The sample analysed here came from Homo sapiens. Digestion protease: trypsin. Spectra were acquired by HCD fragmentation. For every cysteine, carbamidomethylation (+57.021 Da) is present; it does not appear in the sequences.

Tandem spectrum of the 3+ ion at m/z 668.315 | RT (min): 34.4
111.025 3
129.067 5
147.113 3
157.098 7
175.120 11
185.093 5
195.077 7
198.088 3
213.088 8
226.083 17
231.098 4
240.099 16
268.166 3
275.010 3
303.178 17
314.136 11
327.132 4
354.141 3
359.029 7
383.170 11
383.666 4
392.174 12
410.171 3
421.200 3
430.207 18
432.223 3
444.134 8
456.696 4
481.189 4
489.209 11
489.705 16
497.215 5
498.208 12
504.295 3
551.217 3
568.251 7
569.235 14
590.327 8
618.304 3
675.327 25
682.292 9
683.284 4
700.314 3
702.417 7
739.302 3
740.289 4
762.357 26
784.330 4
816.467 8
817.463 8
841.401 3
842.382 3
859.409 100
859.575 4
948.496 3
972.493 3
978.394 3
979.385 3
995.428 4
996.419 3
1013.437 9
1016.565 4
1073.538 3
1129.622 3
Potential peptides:
1. QQSGNANTETLPSGWEQR: 99%
Molecular formula: C82H127N27O32 | Explained intensity: 61% | Backbone bonds with an ion: 10 of 17 | Protein: NEDD4-like E3 ubiquitin-protein ligase WWP1 (WWP1, Q9H0M0) | Precursor neutral mass: 2001.923 Da | Residues the ladder does not order: Q1-N7, T8-E9
Identified fragments: int PS-CO 157.098, y1 175.120, int PS 185.093, int TE-H2O 213.088, int TE 231.098, b2-NH3 240.099, y2 303.178, b3-NH3 327.132, b4-H2O 383.170, y7-H2O^2 421.200, y7^2 430.207, y3 432.223, b5-H2O 497.215, b6-H2O 568.251, b6-NH3 569.235, y4 618.304, y5 675.327, b7-H2O 682.292, b7-NH3 683.284, b7 700.314, y6 762.357, b8-NH3 784.330, y7-H2O 841.401, y7-NH3 842.382, y7 859.409, y8 972.493, b10-H2O 1013.437, y9 1073.538